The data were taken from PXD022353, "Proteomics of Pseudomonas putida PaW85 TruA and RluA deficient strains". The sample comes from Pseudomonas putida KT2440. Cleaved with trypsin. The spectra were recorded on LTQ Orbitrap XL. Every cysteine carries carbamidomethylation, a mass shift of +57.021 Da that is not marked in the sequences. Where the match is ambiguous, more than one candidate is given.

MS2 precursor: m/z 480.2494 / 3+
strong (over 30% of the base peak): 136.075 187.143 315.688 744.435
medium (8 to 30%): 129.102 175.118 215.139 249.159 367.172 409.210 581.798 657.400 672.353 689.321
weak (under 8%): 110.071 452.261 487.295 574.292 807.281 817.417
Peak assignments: imm. Y at 136.08, a2 at 249.16, y7 at 689.32, y1 at 175.12, y11 2+ at 581.80, y8 2+ at 409.21, y8 at 817.42, y6 at 574.29
Possible sequences: {"LYMTLKDGDAVGR": "90%"}
Mods: none
Chemical formula: C62H103N17O20S
Theoretical neutral mass: 1437.7286 Da
Explained intensity: 30%
Bond coverage: 5 of 12
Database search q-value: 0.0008
Precursor neutral mass: 1437.726 Da
Residues the ladder does not order: L1-Y2, M3-L5, G8-G12